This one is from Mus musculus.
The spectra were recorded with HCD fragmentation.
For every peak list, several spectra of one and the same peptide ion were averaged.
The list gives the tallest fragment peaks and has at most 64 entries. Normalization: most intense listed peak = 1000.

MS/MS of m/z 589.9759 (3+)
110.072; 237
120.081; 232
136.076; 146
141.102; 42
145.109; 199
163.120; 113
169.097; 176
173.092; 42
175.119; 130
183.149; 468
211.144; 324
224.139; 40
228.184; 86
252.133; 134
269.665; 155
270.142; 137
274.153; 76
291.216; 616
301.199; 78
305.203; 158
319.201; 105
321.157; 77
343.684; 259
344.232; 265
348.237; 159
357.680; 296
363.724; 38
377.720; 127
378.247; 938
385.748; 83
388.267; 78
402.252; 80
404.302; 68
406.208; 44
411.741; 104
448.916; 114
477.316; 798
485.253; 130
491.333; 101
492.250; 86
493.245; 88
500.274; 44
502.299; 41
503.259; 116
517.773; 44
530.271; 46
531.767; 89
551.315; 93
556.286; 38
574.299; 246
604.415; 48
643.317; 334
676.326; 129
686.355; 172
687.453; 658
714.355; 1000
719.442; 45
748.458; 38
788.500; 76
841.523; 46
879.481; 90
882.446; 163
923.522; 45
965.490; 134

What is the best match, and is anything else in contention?
[+144.1021]-EQTAS[+79.9663]APATPLVSK[+144.1021] (secure, 99%)

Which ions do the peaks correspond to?
714.355 = b6-H3PO4, 378.247 = y2, 477.316 = y3, 687.453 = y5, 291.216 = y1, 183.149 = internal PL-CO, 643.317 = b5-H3PO4, 211.144 = internal PL, 344.232 = y5^2+, 574.299 = b4, 145.109 = whole tag, 169.097 = internal AP, 882.446 = b8-H3PO4, 270.142 = internal PAT, 252.133 = internal PAT-H2O, 485.253 = b3-H2O, 503.259 = b3, 385.748 = y6-H2O^2+, 788.500 = y6, 274.153 = b1, 841.523 = y7-H2O, 141.102 = internal AP-CO, 173.092 = internal TA, 556.286 = b4-H2O

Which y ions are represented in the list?
y1, y2, y3, y5 and y6.

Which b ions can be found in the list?
b1, b3 and b4.